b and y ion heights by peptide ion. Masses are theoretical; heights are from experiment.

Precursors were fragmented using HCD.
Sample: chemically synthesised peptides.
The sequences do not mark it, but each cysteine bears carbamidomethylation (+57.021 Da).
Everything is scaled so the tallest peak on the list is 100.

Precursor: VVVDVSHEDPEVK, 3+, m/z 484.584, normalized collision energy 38
147.11 61 y1
188.12 2 y3++
199.14 50 b2
246.18 80 y2
375.22 5 y3
427.21 17 y7++
470.72 15 y8++
472.28 100 y4
520.26 11 y9++
539.26 1 b10++
577.77 6 y10++
587.30 8 y5
627.30 4 y11++
716.35 11 y6
853.41 8 y7
940.44 12 y8
1039.51 3 y9
1154.53 4 y10

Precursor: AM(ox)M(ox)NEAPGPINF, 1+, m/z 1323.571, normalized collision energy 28
366.12 1 b3
490.27 5 y4
547.29 2 y5
609.20 4 b5
644.34 100 y6
680.24 7 b6
715.38 13 y7
834.31 2 b8
1044.45 3 b10

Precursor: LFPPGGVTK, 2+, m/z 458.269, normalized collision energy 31
147.11 5 y1
248.16 4 y2
261.16 11 b2
279.67 15 y6++
328.19 91 y7++
347.23 1 y3
404.25 2 y4
461.27 7 y5
558.32 62 y6
655.38 100 y7
802.45 1 y8

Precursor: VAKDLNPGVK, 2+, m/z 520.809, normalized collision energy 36
147.11 21 y1
171.11 14 b2
246.18 7 y2
303.20 5 y3
369.71 1 b7++
398.22 2 b8++
400.26 87 y4
414.23 8 b4
435.76 44 y8++
471.27 33 y9++
514.30 18 y5
527.32 3 b5
627.38 30 y6
641.36 7 b6
742.41 100 y7
795.44 9 b8
870.50 36 y8
894.50 2 b9
941.54 15 y9

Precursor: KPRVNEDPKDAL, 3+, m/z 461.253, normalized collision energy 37
132.10 41 y1
203.14 17 y2
226.15 100 b2
362.71 6 b6++
420.22 17 b7++
446.26 26 y4
468.75 9 b8++
543.31 70 y5
625.83 6 b11++
627.33 24 y11++
724.41 9 b6
839.44 59 b7
936.49 18 b8

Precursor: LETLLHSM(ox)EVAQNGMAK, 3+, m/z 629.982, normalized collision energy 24
147.11 1 y1
218.15 1 y2
243.13 27 b2
344.18 3 b3
360.18 1 y7++
406.21 1 y4
471.24 1 b8++
520.25 3 y5
535.76 5 b9++
585.30 3 b10++
591.27 1 y11++
648.31 5 y6
659.80 7 y12++
716.34 9 y13++
719.35 15 y7
772.88 9 y14++
818.42 2 y8
823.41 100 y15++
887.93 23 y16++
947.46 2 y9
1070.52 3 b9
1181.53 2 y11

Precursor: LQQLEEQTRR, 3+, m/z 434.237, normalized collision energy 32
175.12 14 y1
242.15 17 b2
280.67 6 y4++
345.19 14 y5++
370.21 2 b3
409.71 17 y6++
466.25 37 y7++
530.28 100 y8++
560.33 3 y4
594.31 40 y9++
689.37 2 y5
818.41 2 y6

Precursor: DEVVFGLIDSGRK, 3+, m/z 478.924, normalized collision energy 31
147.11 11 y1
224.14 2 y4++
245.08 100 b2
281.65 2 y5++
338.19 9 y6++
344.15 22 b3
360.24 4 y3
394.73 10 y7++
423.25 37 y8++
443.21 2 b4
447.27 29 y4
496.78 97 y9++
546.31 49 y10++
562.29 58 y5
595.85 34 y11++
647.30 1 b6
675.38 50 y6
788.46 11 y7
845.48 46 y8
992.55 31 y9
1091.62 2 y10

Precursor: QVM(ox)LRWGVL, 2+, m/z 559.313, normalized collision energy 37
132.10 95 y1
228.13 24 b2
231.17 20 y2
444.23 10 b7++
493.77 17 b8++
630.37 68 y5
644.35 7 b5
743.46 100 y6
887.46 15 b7
890.49 85 y7
989.56 15 y8

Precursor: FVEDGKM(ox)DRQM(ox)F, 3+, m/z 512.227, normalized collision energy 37
166.09 64 y1
247.14 100 b2
313.12 34 y2
412.19 32 b7++
430.18 6 y6++
494.22 26 y7++
522.73 100 y8++
580.25 58 y9++
597.28 50 y4
644.77 64 y10++
694.30 34 y11++
712.31 68 y5
859.34 60 y6
1044.46 14 y8
1159.49 8 y9

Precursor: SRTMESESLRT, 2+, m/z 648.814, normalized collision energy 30
120.07 24 y1
244.14 24 b2
276.17 13 y2
476.28 57 y4
589.29 100 b10++
605.27 43 b5
692.36 61 y6
821.35 54 b7
908.38 28 b8
952.44 37 y8
1021.46 26 b9
1053.49 54 y9

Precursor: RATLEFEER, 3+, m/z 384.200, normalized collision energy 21
175.12 13 y1
228.15 6 b2
286.16 2 b5++
290.64 31 y4++
304.16 32 y2
329.19 54 b3
433.20 56 y3
442.28 100 b4
571.32 76 b5
580.27 99 y4
709.32 20 y5
718.39 6 b6